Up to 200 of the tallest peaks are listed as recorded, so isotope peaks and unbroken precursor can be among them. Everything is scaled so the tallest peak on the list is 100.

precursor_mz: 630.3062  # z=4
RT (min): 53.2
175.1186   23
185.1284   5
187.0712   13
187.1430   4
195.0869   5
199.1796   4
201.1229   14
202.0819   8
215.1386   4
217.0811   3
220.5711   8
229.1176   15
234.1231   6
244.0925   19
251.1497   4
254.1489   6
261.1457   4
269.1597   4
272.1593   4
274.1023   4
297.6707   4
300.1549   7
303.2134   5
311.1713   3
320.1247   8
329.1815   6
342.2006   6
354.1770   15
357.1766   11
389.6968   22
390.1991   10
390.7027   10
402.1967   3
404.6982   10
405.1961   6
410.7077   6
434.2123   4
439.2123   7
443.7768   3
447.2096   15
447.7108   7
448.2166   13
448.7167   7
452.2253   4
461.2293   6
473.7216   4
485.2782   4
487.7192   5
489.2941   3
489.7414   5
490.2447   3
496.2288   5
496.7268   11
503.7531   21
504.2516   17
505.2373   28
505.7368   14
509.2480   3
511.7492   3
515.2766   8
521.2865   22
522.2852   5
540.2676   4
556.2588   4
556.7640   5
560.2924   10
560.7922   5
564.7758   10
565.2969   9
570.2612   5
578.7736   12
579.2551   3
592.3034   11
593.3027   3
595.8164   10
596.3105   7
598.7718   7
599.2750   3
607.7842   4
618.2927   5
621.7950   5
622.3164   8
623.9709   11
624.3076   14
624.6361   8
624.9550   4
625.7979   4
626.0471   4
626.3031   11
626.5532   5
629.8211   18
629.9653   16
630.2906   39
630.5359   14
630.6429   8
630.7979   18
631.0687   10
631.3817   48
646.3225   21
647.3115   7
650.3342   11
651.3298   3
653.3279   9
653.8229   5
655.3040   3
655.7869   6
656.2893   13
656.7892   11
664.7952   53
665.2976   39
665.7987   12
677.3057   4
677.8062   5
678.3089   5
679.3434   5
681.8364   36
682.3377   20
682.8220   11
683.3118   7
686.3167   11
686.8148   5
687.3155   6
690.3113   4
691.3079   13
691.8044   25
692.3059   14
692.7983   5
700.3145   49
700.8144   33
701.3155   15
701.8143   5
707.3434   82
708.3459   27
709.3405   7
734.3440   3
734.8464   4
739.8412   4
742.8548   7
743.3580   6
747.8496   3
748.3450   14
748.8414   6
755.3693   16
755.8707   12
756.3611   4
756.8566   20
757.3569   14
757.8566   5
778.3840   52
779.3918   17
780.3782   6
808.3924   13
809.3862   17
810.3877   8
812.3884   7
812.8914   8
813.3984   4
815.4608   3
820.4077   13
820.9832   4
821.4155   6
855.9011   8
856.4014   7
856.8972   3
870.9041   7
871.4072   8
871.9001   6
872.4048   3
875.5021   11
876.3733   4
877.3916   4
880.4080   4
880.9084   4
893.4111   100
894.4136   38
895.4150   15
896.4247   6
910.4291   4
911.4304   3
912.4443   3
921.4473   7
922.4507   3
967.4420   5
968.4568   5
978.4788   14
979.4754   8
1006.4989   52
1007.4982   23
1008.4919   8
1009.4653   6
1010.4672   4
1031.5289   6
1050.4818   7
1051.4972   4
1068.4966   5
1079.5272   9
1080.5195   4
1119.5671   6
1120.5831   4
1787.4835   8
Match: HGKELGGESNFGDALLDAGESMKR
Match probability: 0.99
Error: +1.5 ppm
Cleavages seen: 18 of 23
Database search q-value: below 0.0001
Protein match: Endophilin-A2 (SH3GL1, Q99961)
Organism: Homo sapiens
Residues whose order the peaks leave open: H1-G2, K3-E4, L5-G7, S21-M22
Identified fragments: y1 = 175.12, int(AL) = 185.13, int(GE) = 187.07, b2 = 195.09, int(LD-CO) = 201.12, int(SN) = 202.08, int(ES) = 217.08, int(LD) = 229.12, int(GGE) = 244.09, y4(2+) = 261.15, int(GES) = 274.10, int(ELG) = 300.15, y2 = 303.21, int(FGD) = 320.12, int(LLD) = 342.20, y6(2+) = 354.18, int(ELGG) = 357.18, y7(2+) = 389.70, y7(2+) iso1 = 390.20, y7(2+) iso2 = 390.70, b8(2+) = 404.70, b8(2+) iso1 = 405.20, b4-H2O = 434.21, b9-H2O(2+) = 439.21, y8(2+) = 447.21, y8(2+) iso1 = 447.71, b4 = 452.23, b10-H2O(2+) = 496.23, b10-NH3(2+) = 496.73, y9(2+) = 503.75, y9(2+) iso1 = 504.25, b10(2+) = 505.24, b10(2+) iso1 = 505.74, y4 = 521.29, y4 iso1 = 522.29, y10(2+) = 560.29, y10(2+) iso1 = 560.79, b11-NH3(2+) = 570.26, b11(2+) = 578.77, y11(2+) = 595.82, b12-NH3(2+) = 598.77, b12-NH3(2+) iso1 = 599.28, p-H2O(4+) = 625.80, p-NH3(4+) = 626.05, p-NH3(4+) iso1 = 626.30, p-NH3(4+) iso2 = 626.55, y5 = 650.33, y12(2+) = 653.33, b13-H2O(2+) = 655.79, b13-NH3(2+) = 656.29, b13-NH3(2+) iso1 = 656.79, b13(2+) = 664.80, b13(2+) iso1 = 665.30, b13(2+) iso2 = 665.80, b7 = 679.34, y13(2+) = 681.84, y13(2+) iso1 = 682.34, b14-H2O(2+) = 691.31, b14-NH3(2+) = 691.80, b14-NH3(2+) iso1 = 692.31, b14(2+) = 700.31, b14(2+) iso1 = 700.81, b14(2+) iso2 = 701.32, b14(2+) iso3 = 701.81, y6 = 707.34, y6 iso1 = 708.35, b15-H2O(2+) = 747.85, b15-NH3(2+) = 748.35, b15-NH3(2+) iso1 = 748.84, y14(2+) = 755.37, y14(2+) iso1 = 755.87, b15(2+) = 756.86, b15(2+) iso1 = 757.36, b15(2+) iso2 = 757.86, y7 = 778.38, y7 iso1 = 779.39, b8 = 808.39, y15(2+) = 812.39, y15(2+) iso1 = 812.89, y15(2+) iso2 = 813.40, y16(2+) = 855.90, y16(2+) iso1 = 856.40, y16(2+) iso2 = 856.90, b17(2+) = 870.90, b17(2+) iso1 = 871.41, y8-NH3 = 876.37, y8 = 893.41, y8 iso1 = 894.41, y8 iso2 = 895.42, y8 iso3 = 896.42, y9 = 1006.50, y9 iso1 = 1007.50, b10 = 1009.47, b10 iso1 = 1010.47, y10 = 1119.57
Likely also present: KGTDIMYTGTLDCWRK, charge 3, m/z 629.97; its peaks: b4 = 402.20, y3 = 489.29, y4 = 592.30, b6 = 646.32, b7 = 809.39, y6 = 820.41, b8 = 910.43, y8 = 978.48, b10 = 1068.50, y9 = 1079.53

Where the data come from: The sample is from Homo sapiens. Cleavage enzyme: trypsin. Fragment spectra were generated by HCD and measured on Q Exactive HF-X.